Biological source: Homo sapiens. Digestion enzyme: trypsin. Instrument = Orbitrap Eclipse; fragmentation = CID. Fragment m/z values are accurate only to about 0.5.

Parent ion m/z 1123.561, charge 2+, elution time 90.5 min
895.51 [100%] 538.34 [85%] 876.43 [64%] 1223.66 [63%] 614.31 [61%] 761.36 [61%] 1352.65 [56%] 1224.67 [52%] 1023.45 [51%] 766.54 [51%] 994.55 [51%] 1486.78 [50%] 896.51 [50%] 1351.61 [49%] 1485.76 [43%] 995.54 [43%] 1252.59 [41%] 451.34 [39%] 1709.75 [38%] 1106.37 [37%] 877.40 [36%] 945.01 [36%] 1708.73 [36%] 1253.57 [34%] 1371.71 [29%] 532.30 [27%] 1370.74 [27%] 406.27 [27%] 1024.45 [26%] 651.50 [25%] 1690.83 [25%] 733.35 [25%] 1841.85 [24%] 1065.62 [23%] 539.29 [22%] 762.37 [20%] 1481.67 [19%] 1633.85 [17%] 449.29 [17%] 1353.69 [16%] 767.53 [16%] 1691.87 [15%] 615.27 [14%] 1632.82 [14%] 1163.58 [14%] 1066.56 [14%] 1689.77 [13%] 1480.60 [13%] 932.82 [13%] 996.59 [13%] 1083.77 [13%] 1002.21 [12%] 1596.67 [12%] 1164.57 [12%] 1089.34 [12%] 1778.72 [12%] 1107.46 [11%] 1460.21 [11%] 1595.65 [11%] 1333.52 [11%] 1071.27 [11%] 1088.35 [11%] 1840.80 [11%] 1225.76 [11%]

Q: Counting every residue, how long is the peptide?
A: Number of residues: 15.

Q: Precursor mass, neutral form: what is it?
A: That works out to 2245.107 Da: (m/z − 1.00728) × 2.

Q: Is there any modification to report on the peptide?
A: Yes. On the peptide: a TMTpro tag on the N-terminus, trioxidation on C2 and a TMTpro tag on K15.

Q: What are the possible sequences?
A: [TMTpro]-TC[Trioxidation]GFDFTGAVEDISK[TMTpro]
P(correct): 90%

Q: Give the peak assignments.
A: 406.27 -> b1 | 451.34 -> y1 | 538.34 -> y2 | 614.31 -> b3 | 615.27 -> b3 M+1 | 651.50 -> y3 | 733.35 -> a4 | 761.36 -> b4 | 762.37 -> b4 M+1 | 766.54 -> y4 | 767.53 -> y4 M+1 | 876.43 -> b5 | 877.40 -> b5 M+1 | 895.51 -> y5 | 896.51 -> y5 M+1 | 994.55 -> y6 | 1023.45 -> b6 | 1024.45 -> b6 M+1 | 1065.62 -> y7 | 1066.56 -> y7 M+1 | 1163.58 -> b8-H2O | 1164.57 -> b8-H2O M+1 | 1223.66 -> y9 | 1224.67 -> y9 M+1 | 1252.59 -> b9 | 1253.57 -> b9 M+1 | 1333.52 -> b10-H2O | 1351.61 -> b10 | 1370.74 -> y10 | 1371.71 -> y10 M+1 | 1480.60 -> b11 | 1485.76 -> y11 | 1486.78 -> y11 M+1 | 1595.65 -> b12 | 1596.67 -> b12 M+1 | 1632.82 -> y12 | 1633.85 -> y12 M+1 | 1689.77 -> y13 | 1690.83 -> b13-H2O | 1691.87 -> b13-H2O M+1 | 1708.73 -> b13 | 1709.75 -> b13 M+1 | 1840.80 -> y14

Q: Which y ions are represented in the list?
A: y1, y2, y3, y4, y5, y6, y7, y9, y10, y11, y12, y13 and y14.